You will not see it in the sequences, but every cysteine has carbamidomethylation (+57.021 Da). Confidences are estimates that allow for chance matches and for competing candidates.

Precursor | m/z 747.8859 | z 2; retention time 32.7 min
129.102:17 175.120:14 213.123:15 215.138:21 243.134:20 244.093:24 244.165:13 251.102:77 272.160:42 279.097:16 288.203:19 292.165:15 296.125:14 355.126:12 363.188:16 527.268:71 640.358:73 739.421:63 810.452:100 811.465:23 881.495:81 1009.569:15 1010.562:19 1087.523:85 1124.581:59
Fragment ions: y1 = 175.120, a2 = 215.138, b2 = 243.134, internal QD = 244.093, y4 = 527.268, y5 = 640.358, y6 = 739.421, y7 = 810.452, y8 = 881.495, y10 = 1124.581
Candidates: {"LEQDQAAVISHQR": "99%"}
Chemical formula: C62H103N21O22 | Calculated mass: 1493.7587 Da | Mass error: -0.9 ppm | Intensity explained: 57% | Cleavages seen: 8 of 12 | Observed mass: 1493.757 Da

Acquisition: The biological material was derived from Solanum lycopersicum. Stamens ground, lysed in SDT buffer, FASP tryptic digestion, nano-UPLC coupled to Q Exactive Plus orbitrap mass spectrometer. Experimental condition: strain: Micro-Tom; material: stamens from 10 mm floral buds. Enzyme: trypsin.